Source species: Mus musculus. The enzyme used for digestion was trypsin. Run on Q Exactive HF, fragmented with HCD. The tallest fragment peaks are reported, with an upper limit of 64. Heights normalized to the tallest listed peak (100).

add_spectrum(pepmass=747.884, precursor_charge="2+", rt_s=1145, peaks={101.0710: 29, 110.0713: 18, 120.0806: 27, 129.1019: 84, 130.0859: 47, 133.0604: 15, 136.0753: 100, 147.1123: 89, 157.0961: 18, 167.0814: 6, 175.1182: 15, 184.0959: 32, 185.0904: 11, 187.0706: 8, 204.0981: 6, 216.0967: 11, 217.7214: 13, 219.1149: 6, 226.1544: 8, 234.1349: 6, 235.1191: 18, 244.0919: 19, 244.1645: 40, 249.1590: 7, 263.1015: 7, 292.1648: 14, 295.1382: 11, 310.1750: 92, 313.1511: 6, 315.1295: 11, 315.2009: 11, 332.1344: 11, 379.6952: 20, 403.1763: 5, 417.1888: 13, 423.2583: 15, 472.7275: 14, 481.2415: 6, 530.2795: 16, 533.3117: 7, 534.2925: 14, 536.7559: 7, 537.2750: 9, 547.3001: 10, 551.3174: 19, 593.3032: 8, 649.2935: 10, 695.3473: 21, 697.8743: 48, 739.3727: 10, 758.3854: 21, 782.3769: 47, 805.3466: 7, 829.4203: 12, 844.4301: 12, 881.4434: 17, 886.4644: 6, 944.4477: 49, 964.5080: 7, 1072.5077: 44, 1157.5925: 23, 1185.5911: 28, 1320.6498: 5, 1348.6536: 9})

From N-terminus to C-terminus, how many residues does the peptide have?
A total of 11 residues.

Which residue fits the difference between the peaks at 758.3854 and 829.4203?
Observed difference: 71.0349. Matching residue: alanine (A). Residue mass: 71.0371.

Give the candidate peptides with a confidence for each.
RMELK(succ)ADQLYK - confident

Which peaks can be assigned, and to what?
136.0753 = immonium Y, 310.1750 = y2, 147.1123 = y1, 129.1019 = y1-H2O, 944.4477 = b7, 130.0859 = y1-NH3, 1072.5077 = b8, 101.0710 = immonium Q, 1185.5911 = b9, 1157.5925 = a9, 758.3854 = b5, 379.6952 = b5^2+, 244.0919 = internal DQ, 551.3174 = y4, 530.2795 = b4, 423.2583 = y3, 292.1648 = y2-H2O, 534.2925 = y4-NH3, 472.7275 = b7^2+, 417.1888 = b3, 829.4203 = b6, 315.1295 = internal ADQ, 216.0967 = internal DQ-CO, 739.3727 = precursor-NH3^2+, 1348.6536 = b10, 593.3032 = b9^2+, 187.0706 = internal AD, 536.7559 = b8^2+, 1320.6498 = y10-H2O

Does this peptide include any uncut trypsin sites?
1 in total, after R1.

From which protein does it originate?
Pyruvate dehydrogenase E1 component subunit alpha, somatic form, mitochondrial (Pdha1, P35486), residues 73 to 83; the same sequence is also encoded elsewhere (other genes: 1).

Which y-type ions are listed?
y1, y2, y3 and y4.